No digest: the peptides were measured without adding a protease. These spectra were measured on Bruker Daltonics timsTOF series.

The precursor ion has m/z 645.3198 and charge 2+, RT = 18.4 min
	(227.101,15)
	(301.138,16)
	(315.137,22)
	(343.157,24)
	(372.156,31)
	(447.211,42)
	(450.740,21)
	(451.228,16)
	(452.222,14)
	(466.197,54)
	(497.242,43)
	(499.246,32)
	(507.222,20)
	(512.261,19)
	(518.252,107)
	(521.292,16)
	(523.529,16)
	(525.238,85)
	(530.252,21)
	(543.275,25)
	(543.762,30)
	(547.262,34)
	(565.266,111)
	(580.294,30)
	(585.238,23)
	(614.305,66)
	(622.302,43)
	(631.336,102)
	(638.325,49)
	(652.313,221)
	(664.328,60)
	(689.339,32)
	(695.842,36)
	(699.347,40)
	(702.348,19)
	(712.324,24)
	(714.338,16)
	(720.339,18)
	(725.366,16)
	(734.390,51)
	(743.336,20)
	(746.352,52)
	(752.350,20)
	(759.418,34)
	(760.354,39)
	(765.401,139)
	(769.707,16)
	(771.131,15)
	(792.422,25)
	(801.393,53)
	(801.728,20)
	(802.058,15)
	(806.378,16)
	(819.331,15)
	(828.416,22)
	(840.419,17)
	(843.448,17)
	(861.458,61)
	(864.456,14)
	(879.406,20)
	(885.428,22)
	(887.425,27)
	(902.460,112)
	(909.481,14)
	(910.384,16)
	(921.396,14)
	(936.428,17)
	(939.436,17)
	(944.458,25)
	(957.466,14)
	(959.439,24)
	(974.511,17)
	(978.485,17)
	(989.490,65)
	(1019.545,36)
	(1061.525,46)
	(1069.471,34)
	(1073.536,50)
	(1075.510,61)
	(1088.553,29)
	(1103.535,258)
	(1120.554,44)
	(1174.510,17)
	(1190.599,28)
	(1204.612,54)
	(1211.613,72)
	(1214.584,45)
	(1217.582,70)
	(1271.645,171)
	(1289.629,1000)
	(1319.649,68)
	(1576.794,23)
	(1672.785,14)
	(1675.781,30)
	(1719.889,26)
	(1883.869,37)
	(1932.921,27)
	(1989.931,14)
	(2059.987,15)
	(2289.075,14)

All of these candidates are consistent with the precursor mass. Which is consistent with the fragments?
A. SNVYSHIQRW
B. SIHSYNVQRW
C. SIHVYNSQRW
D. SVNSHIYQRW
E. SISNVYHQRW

Answer: D
Matched b and y fragment ions: 4 for A, 3 for B, 3 for C, 9 for D and 3 for E.

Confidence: confident
Annotated peaks: 452.222 [int NSHI] | 497.242 [a5] | 525.238 [b5] | 543.275 [b9^2] | 543.762 [y8-17^2] | 638.325 [b6] | 652.313 [y4] | 765.401 [y5] | 801.393 [b7] | 885.428 [y6-17] | 902.460 [y6] | 989.490 [y7] | 1103.535 [y8] | 1289.629 [precursor]